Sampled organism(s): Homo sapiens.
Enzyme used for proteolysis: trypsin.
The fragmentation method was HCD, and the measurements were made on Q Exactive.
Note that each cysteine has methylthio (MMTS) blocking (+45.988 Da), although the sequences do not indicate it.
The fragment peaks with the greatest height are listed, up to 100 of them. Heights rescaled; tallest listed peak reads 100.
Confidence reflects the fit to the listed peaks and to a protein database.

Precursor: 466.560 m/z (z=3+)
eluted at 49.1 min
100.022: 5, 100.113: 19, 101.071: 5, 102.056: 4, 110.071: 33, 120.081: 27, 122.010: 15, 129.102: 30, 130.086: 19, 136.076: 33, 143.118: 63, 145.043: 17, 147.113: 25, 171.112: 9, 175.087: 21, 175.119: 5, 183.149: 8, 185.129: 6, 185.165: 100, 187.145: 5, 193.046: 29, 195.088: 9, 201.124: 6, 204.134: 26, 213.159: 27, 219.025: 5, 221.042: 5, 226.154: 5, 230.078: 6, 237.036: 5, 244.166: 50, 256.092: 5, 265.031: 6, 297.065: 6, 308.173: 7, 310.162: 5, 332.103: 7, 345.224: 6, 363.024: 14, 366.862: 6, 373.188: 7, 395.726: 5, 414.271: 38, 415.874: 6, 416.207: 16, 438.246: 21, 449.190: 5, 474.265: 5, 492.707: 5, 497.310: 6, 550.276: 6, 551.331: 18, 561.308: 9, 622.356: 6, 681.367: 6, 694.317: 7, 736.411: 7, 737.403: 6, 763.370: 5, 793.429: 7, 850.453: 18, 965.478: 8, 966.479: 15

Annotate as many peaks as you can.
ion	m/z
y1	147.11
y2	244.17
y4	438.25
y5	551.33
y8	736.41
y9	793.43
y10	850.45
y11	965.48
b2	213.16
y1-H2O	129.10
y1-NH3	130.09
y2-H2O	226.15
a2	185.17
DGG internal	230.08
LGH internal	308.17
immonium H	110.07

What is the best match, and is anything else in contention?
VIACDGGGGALGHPK (confidence 99%)